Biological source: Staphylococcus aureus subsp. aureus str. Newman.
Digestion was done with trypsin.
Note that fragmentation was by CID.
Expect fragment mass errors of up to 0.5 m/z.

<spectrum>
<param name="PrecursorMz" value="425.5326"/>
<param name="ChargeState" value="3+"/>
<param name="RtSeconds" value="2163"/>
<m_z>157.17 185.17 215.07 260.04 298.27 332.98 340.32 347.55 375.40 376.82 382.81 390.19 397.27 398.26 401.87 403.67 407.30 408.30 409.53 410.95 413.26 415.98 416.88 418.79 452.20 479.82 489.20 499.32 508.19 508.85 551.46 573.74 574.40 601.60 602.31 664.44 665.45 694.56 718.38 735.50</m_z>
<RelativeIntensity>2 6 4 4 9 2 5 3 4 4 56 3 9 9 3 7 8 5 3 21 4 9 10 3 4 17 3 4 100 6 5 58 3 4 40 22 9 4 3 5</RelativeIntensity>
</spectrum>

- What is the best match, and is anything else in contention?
  AGMGYTGSHDLR[Label:13C(6)15N(4)] 0.99

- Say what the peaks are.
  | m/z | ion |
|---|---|
| 508.19 | y9++ |
| 573.74 | y10++ |
| 382.81 | y10+++ |
| 602.31 | y11++ |
| 479.82 | y8++ |
| 398.26 | y7++ |
| 298.27 | y2+ |
| 185.17 | y1+ |
| 694.56 | y6+ |
| 413.26 | y3+ |
| 260.04 | b3+ |
| 489.20 | b10++ |

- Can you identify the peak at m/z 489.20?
  The peak at m/z 489.20 is the ion b10++, which here means the first 10 residues (AGMGYTGSHD), charge 2+.

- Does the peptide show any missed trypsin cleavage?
  No site was missed.

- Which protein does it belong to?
  Inosine-5'-monophosphate dehydrogenase (guaB, P65169), residues 442 to 453.